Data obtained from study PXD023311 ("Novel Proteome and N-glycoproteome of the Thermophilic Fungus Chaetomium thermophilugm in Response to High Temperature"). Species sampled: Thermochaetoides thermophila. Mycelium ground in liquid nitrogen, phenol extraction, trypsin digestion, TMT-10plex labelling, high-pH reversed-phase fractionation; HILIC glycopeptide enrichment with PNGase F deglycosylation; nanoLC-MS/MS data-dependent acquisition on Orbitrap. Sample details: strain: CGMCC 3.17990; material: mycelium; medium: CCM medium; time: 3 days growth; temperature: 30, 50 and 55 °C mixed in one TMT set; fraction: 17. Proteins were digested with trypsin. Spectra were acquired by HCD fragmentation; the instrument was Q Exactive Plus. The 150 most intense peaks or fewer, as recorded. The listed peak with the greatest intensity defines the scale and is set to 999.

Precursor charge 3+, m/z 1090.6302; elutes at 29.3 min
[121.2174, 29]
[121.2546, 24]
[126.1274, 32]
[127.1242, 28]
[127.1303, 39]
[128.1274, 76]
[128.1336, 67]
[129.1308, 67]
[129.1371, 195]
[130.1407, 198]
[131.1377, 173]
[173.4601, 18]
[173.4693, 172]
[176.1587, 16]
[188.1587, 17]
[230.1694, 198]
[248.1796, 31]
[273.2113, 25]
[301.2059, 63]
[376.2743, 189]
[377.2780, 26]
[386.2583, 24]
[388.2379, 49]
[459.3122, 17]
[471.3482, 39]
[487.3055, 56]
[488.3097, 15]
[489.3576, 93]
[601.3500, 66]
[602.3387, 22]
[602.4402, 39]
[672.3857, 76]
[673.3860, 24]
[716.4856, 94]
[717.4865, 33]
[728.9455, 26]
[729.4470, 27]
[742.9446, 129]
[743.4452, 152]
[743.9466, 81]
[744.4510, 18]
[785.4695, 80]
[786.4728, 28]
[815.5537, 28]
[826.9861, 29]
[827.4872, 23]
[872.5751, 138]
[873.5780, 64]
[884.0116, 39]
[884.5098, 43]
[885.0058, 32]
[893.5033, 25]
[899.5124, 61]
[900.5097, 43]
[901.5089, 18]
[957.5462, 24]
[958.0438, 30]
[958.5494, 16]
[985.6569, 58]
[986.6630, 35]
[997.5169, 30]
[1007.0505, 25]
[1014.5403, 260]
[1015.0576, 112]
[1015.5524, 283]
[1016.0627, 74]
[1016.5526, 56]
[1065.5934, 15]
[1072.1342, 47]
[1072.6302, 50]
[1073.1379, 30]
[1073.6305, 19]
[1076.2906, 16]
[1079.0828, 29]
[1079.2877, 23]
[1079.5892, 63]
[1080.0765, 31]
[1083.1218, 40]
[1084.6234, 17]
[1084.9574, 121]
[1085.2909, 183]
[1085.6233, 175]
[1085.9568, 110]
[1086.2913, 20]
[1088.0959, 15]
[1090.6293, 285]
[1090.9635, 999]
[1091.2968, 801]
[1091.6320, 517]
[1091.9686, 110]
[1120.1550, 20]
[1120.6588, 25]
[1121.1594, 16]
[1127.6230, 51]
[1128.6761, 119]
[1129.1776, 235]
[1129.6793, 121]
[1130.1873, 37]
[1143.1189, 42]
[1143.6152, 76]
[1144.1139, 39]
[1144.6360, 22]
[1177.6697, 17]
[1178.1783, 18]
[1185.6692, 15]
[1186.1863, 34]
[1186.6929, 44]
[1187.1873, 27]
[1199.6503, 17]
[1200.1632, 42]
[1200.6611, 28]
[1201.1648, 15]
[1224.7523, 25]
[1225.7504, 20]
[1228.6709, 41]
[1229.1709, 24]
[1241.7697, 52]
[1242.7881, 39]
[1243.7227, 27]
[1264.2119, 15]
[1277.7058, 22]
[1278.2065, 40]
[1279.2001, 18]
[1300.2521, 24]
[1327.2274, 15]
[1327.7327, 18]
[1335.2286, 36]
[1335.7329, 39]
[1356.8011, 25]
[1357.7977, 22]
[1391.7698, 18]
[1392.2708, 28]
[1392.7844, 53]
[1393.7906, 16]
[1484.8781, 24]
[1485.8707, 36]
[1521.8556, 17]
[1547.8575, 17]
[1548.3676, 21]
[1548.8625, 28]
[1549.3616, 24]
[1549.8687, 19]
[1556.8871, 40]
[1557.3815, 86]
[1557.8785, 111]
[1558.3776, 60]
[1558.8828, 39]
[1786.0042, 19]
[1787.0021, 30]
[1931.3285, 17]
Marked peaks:
1090.96  parent^3+ isotope
1091.30  parent^3+ 2nd isotope
1091.63  parent^3+ 3rd isotope
1090.63  parent^3+
1015.55  b8 isotope
1014.54  b8
1129.18  y16^2+ isotope
230.17  cleaved tag
130.14  tag reporter
129.14  tag reporter
376.27  y1
1085.29  parent-17^3+ isotope
1085.62  parent-17^3+ 2nd isotope
131.14  tag reporter
743.45  b10^2+ isotope
872.58  y6
742.94  b10^2+
1084.96  parent-17^3+
1129.68  y16^2+ 2nd isotope
1128.68  y16^2+
1015.06  b15^2+
1085.96  parent-17^3+ 3rd isotope
716.49  y4
489.36  y2
743.95  b10^2+ 2nd isotope
785.47  b6
128.13  tag reporter
672.39  b5
1143.62  b17^2+ isotope
129.13  tag reporter
128.13  tag reporter
601.35  b4
873.58  y6 isotope
301.21  b1
1079.59  b16^2+ isotope
899.51  b7
985.66  y7
487.31  b3
1016.55  b8 2nd isotope
1241.77  y9
1127.62  b9
1072.63  y15^2+ isotope
388.24  b2
1072.13  y15^2+
1186.69  y17^2+ isotope
884.51  b13^2+ isotope
900.51  b7 isotope
1143.12  b17^2+
1278.21  b20^2+ isotope
127.13  tag reporter
471.35  y2-18
884.01  b13^2+
602.44  y3
1144.11  b17^2+ 2nd isotope
1130.19  y16^2+ 3rd isotope
1485.87  y11-18
986.66  y7 isotope
1186.19  y17^2+
717.49  y4 isotope
885.01  b13^2+ 2nd isotope
126.13  tag reporter
958.04  b14^2+ isotope
1073.14  y15^2+ 2nd isotope
1787.00  y14 isotope
997.52  b8-17
826.99  b12^2+
1079.08  b16^2+
127.12  tag reporter
786.47  b6 isotope
815.55  y5
1187.19  y17^2+ 2nd isotope
377.28  y1 isotope
1356.80  y10
1120.66  y16-17^2+ isotope
893.50  y14^2+
1224.75  y9-17
273.21  a1
673.39  b5 isotope
1484.88  b10
957.55  b14^2+
827.49  b12^2+ isotope
1277.71  b20^2+
1357.80  y10 isotope
1225.75  y9-17 isotope
1120.16  y16-17^2+
1073.63  y15^2+ 3rd isotope
1786.00  y14
744.45  b10^2+ 3rd isotope
901.51  b7 2nd isotope
1178.18  y17-17^2+ isotope
1177.67  y17-17^2+
1084.62  parent-18^3+
1199.65  b18^2+
459.31  a3
958.55  b14^2+ 2nd isotope
1121.16  y16-17^2+ 2nd isotope
488.31  b3 isotope
Candidate sequences:
* [+229.1629]-ASVNALNN[+0.9840]LK[+229.1629]PANFDQQLGVNIIK[+229.1629] - near certain, 99%
Monoisotopic mass: 3268.8752 Da; Intensity explained: 83%; Bonds covered: 22 of 23; Organism: Chaetomium thermophilum; Precursor neutral mass: 3268.869 Da; Residues whose order the peaks leave open: P11-A12